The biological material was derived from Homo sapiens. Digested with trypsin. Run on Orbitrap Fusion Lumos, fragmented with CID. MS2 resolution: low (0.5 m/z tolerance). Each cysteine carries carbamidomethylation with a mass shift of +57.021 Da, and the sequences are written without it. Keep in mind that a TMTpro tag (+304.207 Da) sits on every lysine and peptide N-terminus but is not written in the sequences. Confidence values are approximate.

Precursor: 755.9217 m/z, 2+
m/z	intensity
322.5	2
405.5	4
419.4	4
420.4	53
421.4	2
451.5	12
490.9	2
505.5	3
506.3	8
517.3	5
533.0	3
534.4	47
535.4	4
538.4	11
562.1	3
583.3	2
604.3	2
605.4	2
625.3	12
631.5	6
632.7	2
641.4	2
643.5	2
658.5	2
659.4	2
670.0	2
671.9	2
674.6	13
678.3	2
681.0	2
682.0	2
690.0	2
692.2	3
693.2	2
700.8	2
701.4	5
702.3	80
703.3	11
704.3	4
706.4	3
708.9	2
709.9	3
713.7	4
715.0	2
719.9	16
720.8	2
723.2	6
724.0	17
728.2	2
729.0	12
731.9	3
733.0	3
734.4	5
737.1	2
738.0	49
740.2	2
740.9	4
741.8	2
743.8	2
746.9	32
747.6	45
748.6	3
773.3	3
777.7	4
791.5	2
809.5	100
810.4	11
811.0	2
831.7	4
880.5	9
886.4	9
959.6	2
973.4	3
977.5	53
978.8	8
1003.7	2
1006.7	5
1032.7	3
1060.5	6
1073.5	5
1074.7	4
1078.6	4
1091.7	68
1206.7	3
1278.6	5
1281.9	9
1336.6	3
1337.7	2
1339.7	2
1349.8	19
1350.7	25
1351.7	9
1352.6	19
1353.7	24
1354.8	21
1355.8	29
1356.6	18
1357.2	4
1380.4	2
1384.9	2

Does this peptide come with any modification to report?
No.

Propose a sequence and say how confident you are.
- DNPAPSSSK (prob. 99%)

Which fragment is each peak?
420.4 [b1], 421.4 [b1 isotope], 451.5 [y1], 506.3 [a2], 517.3 [b2-NH3], 534.4 [b2], 535.4 [b2 isotope], 538.4 [y2], 625.3 [y3], 631.5 [b3], 674.6 [a4], 702.3 [b4], 703.3 [b4 isotope], 746.9 [precursor-H2O(2+)], 791.5 [y5-H2O], 809.5 [y5], 810.4 [y5 isotope], 880.5 [y6], 886.4 [b6], 977.5 [y7], 1060.5 [b8], 1091.7 [y8]

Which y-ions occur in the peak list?
y1, y2, y3, y5, y6, y7 and y8.

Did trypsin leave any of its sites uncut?
Zero missed sites.

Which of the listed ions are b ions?
b1, b2, b3, b4, b6 and b8.

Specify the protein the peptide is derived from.
DDB1- and CUL4-associated factor 5 (DCAF5, Q96JK2), residues 700 to 708.